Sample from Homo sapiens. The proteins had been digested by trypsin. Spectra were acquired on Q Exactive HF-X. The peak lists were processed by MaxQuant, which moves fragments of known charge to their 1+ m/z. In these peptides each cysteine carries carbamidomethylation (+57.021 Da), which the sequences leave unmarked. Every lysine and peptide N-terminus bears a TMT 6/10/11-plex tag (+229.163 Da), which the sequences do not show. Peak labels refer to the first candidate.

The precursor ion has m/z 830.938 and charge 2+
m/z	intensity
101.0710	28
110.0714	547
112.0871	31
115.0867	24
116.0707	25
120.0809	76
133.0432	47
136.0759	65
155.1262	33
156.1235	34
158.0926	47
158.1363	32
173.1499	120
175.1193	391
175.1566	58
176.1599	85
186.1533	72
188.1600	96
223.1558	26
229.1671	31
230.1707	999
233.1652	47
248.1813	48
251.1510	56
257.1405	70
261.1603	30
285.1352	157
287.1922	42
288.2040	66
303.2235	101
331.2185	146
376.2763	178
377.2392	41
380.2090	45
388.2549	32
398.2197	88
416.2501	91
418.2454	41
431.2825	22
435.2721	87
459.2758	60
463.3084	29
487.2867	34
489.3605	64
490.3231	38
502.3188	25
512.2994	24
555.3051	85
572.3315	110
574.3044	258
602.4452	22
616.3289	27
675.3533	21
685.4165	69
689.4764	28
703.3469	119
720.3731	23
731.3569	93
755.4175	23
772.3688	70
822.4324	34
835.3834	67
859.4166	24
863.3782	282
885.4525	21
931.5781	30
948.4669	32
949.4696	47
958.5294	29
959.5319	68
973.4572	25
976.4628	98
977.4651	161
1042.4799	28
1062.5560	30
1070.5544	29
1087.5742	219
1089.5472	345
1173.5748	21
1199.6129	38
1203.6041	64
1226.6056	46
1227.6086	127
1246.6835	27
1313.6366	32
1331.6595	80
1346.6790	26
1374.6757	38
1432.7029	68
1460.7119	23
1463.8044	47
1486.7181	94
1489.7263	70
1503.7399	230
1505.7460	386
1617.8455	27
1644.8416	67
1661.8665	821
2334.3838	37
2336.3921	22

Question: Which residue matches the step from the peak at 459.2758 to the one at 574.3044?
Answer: The separation is 115.0286, consistent with aspartate (D) at residue mass 115.0269.

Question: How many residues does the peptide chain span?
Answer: It contains 11 residues.

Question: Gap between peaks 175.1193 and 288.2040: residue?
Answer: The residue matching the gap of 113.0847 is leucine or isoleucine (L/I), residue mass 113.0841.

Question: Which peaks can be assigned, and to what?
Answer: 101.0710 imm(Q) | 110.0714 imm(H) | 112.0871 imm(R-NH3) | 120.0809 imm(F) | 133.0432 imm(C(cam)) | 158.0926 y1-NH3 | 175.1193 y1 | 230.1707 intact tag | 288.2040 y2 | 303.2235 a1 | 331.2185 b1 | 398.2197 internal LHF | 418.2454 y3-NH3 | 431.2825 a2 | 435.2721 y3 | 459.2758 b2 | 555.3051 y4-NH3 | 572.3315 y4 | 574.3044 b3 | 675.3533 a4 | 685.4165 y5 | 703.3469 b4 | 822.4324 p-NH3^2 | 835.3834 a5 | 863.3782 b5 | 948.4669 a6 | 958.5294 y7 | 976.4628 b6 | 1070.5544 y8-NH3 | 1087.5742 y8 | 1089.5472 b7 | 1226.6056 b8 | 1313.6366 y10-NH3

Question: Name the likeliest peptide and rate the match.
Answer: TQDECILHFLR
Assignment confidence: 0.99

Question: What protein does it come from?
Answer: SWI/SNF complex subunit SMARCC1 (SMARCC1, Q92922), residues 653 to 663; number of other genes with the same peptide: 1.

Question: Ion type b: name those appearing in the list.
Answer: b1, b2, b3, b4, b5, b6, b7 and b8.

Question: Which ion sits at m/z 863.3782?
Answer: The ion b5 gives the peak at m/z 863.3782; it corresponds to the first 5 residues (TQDEC), charge 1+.